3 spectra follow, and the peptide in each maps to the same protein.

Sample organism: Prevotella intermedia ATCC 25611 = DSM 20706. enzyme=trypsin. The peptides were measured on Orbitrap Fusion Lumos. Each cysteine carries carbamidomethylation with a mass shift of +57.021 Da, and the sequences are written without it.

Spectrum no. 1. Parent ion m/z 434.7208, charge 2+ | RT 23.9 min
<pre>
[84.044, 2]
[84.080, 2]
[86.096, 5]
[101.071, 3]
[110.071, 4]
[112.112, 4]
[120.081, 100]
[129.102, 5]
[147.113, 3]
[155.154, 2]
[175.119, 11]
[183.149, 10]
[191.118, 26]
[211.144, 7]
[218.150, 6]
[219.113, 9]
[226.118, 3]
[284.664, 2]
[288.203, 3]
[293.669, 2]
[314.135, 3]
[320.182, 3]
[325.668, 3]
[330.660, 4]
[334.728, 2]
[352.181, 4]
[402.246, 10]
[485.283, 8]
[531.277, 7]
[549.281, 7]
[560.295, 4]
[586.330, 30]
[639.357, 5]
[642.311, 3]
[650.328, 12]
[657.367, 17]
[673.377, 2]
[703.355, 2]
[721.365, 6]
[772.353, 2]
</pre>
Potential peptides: {"FATM[Oxidation]NIR": 0.99}
Fragment assignments: 175.119 y1+ +R | 288.203 y2+ +I | 402.246 y3+ +N | 549.281 y4+ +M[Oxidation] | 650.328 y5+ +T | 325.668 y5++ | 721.365 y6+ +A | 219.113 b2+ +FA | 485.283 y4-CH4SO+ | 586.330 y5-CH4SO+ | 293.669 y5-CH4SO++ | 657.367 y6-CH4SO+ | 703.355 y6-H2O+ | 352.181 y6-H2O++ | 191.118 a2+ | 86.096 immonium L/I | 120.081 immonium F

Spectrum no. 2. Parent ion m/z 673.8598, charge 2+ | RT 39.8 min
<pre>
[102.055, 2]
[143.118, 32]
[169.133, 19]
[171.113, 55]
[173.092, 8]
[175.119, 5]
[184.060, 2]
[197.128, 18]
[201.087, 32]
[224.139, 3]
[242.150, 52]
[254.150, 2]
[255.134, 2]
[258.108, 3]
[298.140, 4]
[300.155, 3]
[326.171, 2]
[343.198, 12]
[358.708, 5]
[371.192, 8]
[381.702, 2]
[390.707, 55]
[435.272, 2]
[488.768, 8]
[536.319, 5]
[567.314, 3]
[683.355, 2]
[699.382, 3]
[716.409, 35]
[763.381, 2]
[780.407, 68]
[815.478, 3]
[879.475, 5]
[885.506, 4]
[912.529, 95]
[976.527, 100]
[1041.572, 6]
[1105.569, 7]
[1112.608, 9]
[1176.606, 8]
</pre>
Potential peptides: {"GIAEPVPM[Oxidation]TFIR": 0.99}
Fragment assignments: 175.119 y1+ +R | 435.272 y3+ +FI | 536.319 y4+ +T | 683.355 y5+ +M[Oxidation] | 780.407 y6+ +P | 390.707 y6++ | 879.475 y7+ +V | 976.527 y8+ +P | 488.768 y8++ | 1105.569 y9+ +E | 1176.606 y10+ +A | 171.113 b2+ +GI | 242.150 b3+ +A | 371.192 b4+ +E | 567.314 b6+ +PV | 716.409 y6-CH4SO+ | 763.381 y6-NH3+ | 358.708 y6-CH4SO++ | 381.702 y6-H2O++ | 815.478 y7-CH4SO+ | 912.529 y8-CH4SO+ | 1041.572 y9-CH4SO+ | 1112.608 y10-CH4SO+ | 224.139 b3-H2O+ | 143.118 a2+ | 343.198 a4+ | 169.133 internal-PV-CO | 173.092 internal-AE-CO | 197.128 internal-PV | 201.087 internal-AE | 298.140 internal-AEP | 326.171 internal-EPV | 102.055 immonium E

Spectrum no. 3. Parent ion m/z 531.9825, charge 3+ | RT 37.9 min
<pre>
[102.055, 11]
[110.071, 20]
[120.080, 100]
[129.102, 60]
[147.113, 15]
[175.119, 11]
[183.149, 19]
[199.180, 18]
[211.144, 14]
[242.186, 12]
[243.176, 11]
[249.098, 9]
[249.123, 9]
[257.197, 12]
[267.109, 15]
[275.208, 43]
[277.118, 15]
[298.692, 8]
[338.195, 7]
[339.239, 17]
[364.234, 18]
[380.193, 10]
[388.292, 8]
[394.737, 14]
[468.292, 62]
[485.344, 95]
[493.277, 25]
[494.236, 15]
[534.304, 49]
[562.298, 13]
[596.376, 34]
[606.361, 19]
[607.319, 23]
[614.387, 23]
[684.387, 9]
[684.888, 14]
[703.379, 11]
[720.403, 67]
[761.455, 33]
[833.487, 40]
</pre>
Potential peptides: {"LLHELNLFEPIKK": 0.99}
Fragment assignments: 147.113 y1+ +K | 275.208 y2+ +K | 388.292 y3+ +I | 485.344 y4+ +P | 243.176 y4++ | 614.387 y5+ +E | 761.455 y6+ +F | 684.387 y11++ | 364.234 b3+ +LLH | 493.277 b4+ +E | 606.361 b5+ +L | 720.403 b6+ +N | 833.487 b7+ +L | 129.102 y1-H2O+ | 257.197 y2-H2O+ | 596.376 y5-H2O+ | 298.692 y5-H2O++ | 703.379 b6-NH3+ | 199.180 a2+ | 183.149 internal-PI-CO | 211.144 internal-PI | 242.186 internal-IK | 249.098 internal-HE-H2O | 249.123 internal-FE-CO | 267.109 internal-HE | 277.118 internal-FE | 339.239 internal-PIK | 380.193 internal-LHE | 494.236 internal-HELN | 102.055 immonium E | 110.071 immonium H | 120.080 immonium F | 684.888 y11++ iso1

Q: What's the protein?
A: Pyridoxal 5'-phosphate synthase subunit PdxT (pdxT, A0A0S3UJW0).

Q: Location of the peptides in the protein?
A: LLHELNLFEPIKK (55-67), FATMNIR (99-105), GIAEPVPMTFIR (126-137).

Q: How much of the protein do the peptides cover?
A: 17% coverage, from 32 of 190 residues.